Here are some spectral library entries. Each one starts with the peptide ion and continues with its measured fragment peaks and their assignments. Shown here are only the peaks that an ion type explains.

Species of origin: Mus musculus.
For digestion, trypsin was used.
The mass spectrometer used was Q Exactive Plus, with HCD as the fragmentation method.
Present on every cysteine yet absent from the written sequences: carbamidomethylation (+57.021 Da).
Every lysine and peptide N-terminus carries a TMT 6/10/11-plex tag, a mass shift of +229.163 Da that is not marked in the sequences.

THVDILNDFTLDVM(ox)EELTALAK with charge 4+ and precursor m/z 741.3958
-----
110.0712 11 "imm. H"
120.0805 25 "imm. F"
197.1274 9 "internal TL-18"
215.1379 11 "internal TL"
230.1690 42 "cleaved tag"
277.0839 19 "internal M(ox)E"
341.6879 77 "b4(2+)"
376.2737 70 "y1"
398.2297 39 "b5(2+)"
406.1257 16 "internal M(ox)EE"
447.3106 100 "y2"
454.7712 13 "b6(2+)"
468.2757 15 "b2"
511.7940 12 "b7(2+)"
560.3942 55 "y3"
567.3422 9 "b3"
569.3060 58 "b8(2+)"
631.4305 30 "y4"
642.8388 16 "b9(2+)"
682.3685 31 "b4"
684.3582 28 "b10-18(2+)"
693.3611 14 "b10(2+)"
732.4778 33 "y5"
795.4501 18 "b5"
807.4175 40 "b12(2+)"
908.5333 15 "b6"
1137.6034 8 "b8"
-----
Confidence: 99%

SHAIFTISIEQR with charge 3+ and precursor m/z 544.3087
-----
110.0714 72 "imm. H"
120.0807 49 "imm. F"
158.0921 12 "y1-17"
173.1282 11 "internal IS-28"
175.1185 51 "y1"
201.1226 8 "internal IS"
227.6334 58 "b2(2+)"
230.1696 39 "cleaved tag"
263.1520 49 "b3(2+)"
286.1502 13 "y2-17"
303.1765 35 "y2"
317.2012 17 "b1"
319.6938 26 "b4(2+)"
426.2642 8 "a2"
432.2187 9 "y3"
434.7462 18 "b6-18(2+)"
454.2600 73 "b2"
497.3025 16 "a3"
525.2969 100 "b3"
632.3341 59 "y5"
638.3802 24 "b4"
745.4172 21 "y6"
846.4659 22 "y7"
993.5320 18 "y8"
-----
Confidence: 99%

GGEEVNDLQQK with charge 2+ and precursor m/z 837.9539
-----
230.1696 100 "cleaved tag"
287.1914 7 "b1"
344.2129 6 "b2"
376.2746 38 "y1"
445.2617 6 "a3"
473.2534 17 "b3"
487.3089 6 "y2-17"
504.3339 21 "y2"
574.3030 10 "a4"
602.2969 29 "b4"
615.3655 3 "y3-17"
632.3901 13 "y3"
701.3635 13 "b5"
745.4745 26 "y4"
815.4094 9 "b6"
828.9478 7 "precursor-18(2+)"
829.4403 15 "precursor-17(2+)"
860.5024 5 "y5"
912.4247 3 "b7-18"
930.4345 44 "b7"
974.5463 9 "y6"
1043.5160 10 "b8"
1073.6080 3 "y7"
1171.5699 10 "b9"
1202.6493 3 "y8"
1299.6322 3 "b10"
-----
Confidence: 99%

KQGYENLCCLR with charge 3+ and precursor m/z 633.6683
-----
133.0424 20 "imm. C(cam)"
136.0751 20 "imm. Y"
158.0916 13 "y1-17"
175.1181 44 "y1"
230.1691 100 "cleaved tag"
294.2163 11 "b1(2+)"
358.2453 9 "b2(2+)"
386.7560 9 "b3(2+)"
468.2873 9 "b4(2+)"
532.8079 18 "b5(2+)"
589.8290 42 "b6(2+)"
608.2609 6 "y4"
627.9892 9 "precursor-17(3+)"
628.3274 12 "precursor-17(3+)+i"
646.3707 16 "b7(2+)"
726.3865 8 "b8(2+)"
835.3867 7 "y6"
-----
Confidence: 99%